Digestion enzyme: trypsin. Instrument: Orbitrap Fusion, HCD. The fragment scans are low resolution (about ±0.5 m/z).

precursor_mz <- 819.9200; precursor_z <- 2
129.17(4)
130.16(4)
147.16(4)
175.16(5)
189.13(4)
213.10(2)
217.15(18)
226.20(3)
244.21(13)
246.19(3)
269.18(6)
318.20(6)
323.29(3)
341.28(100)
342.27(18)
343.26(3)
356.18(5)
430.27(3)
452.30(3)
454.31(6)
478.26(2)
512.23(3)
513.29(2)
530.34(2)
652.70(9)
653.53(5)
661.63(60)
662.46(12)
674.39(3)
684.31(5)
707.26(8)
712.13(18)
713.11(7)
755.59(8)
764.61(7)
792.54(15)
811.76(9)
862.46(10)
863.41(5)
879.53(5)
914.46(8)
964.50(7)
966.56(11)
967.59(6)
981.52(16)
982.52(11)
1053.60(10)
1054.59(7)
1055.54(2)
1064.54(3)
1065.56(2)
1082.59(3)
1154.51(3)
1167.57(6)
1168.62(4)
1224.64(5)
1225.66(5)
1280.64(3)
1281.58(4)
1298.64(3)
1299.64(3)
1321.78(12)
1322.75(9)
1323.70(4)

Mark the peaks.
147.16: y1 +K, 244.21: y2 +P, 341.28: y3 +P, 792.54: y7, 879.53: y8 +S, 966.56: y9 +S, 1053.60: y10 +S, 1224.64: y12 +GN, 1321.78: y13 +P, 661.63: y13++, 712.13: y14++ +T, 217.15: b2 +SE, 318.20: b3 +T, 1298.64: b13, 129.17: y1-H2O, 130.16: y1-NH3, 226.20: y2-H2O, 323.29: y3-H2O, 862.46: y8-NH3, 1167.57: b12-H2O, 1280.64: b13-H2O, 1281.58: b13-NH3, 189.13: a2, 811.76: precursor-NH3++, 863.41: y8-NH3 iso1, 967.59: y9 iso1, 1225.66: y12 iso1, 1299.64: b13 iso1, 1322.75: y13 iso1

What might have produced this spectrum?
SETPGNSSSPQLLPPK
Assignment confidence: confident

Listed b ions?
b2, b3 and b13.

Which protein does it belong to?
DENN domain-containing protein 2B (Dennd2b, Q924W7), residues 359 to 374.

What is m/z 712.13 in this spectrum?
That's y14++ at m/z 712.13, in other words the last 14 residues (TPGNSSSPQLLPPK), charge 2+.

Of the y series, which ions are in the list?
y1, y2, y3, y7, y8, y9, y10, y12, y13 and y14.